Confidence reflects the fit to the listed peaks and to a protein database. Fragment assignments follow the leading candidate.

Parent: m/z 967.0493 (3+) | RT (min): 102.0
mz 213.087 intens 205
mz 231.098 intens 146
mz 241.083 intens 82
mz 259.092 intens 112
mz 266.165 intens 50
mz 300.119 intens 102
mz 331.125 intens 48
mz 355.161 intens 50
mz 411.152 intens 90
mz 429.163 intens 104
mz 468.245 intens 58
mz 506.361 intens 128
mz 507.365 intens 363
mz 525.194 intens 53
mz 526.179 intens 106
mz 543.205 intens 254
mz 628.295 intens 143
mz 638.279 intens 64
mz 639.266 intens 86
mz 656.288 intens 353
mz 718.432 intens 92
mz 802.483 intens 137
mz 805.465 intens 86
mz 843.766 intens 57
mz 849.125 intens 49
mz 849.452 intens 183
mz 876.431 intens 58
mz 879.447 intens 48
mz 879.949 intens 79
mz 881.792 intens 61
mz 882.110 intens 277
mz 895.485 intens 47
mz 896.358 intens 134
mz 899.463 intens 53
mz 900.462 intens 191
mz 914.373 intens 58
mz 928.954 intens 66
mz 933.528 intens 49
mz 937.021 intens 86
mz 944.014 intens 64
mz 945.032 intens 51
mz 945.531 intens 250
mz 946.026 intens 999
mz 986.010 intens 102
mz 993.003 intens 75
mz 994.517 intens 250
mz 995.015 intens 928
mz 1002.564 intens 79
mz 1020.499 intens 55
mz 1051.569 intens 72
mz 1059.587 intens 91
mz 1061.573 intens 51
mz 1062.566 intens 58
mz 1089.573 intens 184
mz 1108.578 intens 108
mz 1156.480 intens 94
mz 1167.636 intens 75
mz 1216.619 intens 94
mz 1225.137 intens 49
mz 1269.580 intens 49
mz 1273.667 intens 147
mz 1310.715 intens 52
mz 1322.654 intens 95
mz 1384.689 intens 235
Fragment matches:
718.432: y6
805.465: y7
1062.566: y9
266.165: y2
933.528: y8
Candidate peptides:
1. GFNGC(cam)DS(ph)PEPDGEDS(ph)LEQSPLLEDK(+4), 60%
Observed mass: 2898.126 Da

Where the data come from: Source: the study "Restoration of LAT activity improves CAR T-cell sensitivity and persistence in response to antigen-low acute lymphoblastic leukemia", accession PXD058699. Sample from Homo sapiens. Conditions of this sample: strain: Jurkat (CD22BBz CAR clone) co-incubated with NALM6; material: cells; time: 15 min co-incubation; extract: phosphopeptides (TiO2 and Fe-NTA enrichment); fraction: high pH fraction 6. Proteins were digested with trypsin. Fragmentation: HCD; instrument: Q Exactive HF-X.